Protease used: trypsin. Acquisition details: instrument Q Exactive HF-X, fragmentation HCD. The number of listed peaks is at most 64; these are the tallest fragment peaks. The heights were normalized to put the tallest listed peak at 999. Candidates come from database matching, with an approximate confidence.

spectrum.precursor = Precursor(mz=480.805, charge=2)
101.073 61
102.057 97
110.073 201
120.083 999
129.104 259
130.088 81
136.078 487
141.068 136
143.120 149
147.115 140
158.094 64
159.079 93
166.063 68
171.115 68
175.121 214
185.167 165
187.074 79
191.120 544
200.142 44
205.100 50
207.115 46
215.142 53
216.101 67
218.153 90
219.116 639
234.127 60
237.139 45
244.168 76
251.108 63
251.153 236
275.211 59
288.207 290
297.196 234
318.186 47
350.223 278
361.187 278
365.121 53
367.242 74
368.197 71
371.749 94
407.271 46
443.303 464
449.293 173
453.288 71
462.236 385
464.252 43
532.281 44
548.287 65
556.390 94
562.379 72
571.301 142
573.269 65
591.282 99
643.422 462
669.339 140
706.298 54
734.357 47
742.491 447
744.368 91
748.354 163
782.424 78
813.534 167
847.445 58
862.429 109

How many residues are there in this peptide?
9 residues long.

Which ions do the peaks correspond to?
m/z 147.12: y1 +K
m/z 275.21: y2 +K
m/z 443.30: y4 +PA
m/z 556.39: y5 +L
m/z 643.42: y6 +S
m/z 742.49: y7 +V
m/z 371.75: y7(2+)
m/z 813.53: y8 +A
m/z 407.27: y8(2+)
m/z 219.12: b2 +FA
m/z 318.19: b3 +V
m/z 129.10: y1-18
m/z 130.09: y1-17
m/z 191.12: a2
m/z 143.12: AV-28 internal
m/z 171.12: AV internal
m/z 200.14: AK internal
m/z 297.20: PAK internal
m/z 120.08: imm(F)

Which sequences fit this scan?
FAVSLPAKK - 0.99
Probably mixed in: IHVVLGNDETGER, charge 3, m/z 480.25; its peaks: y1 175.12, b2 251.15, b3 350.22, y3 361.19, b4 449.29, y4 462.24, b5 562.38, y5 591.28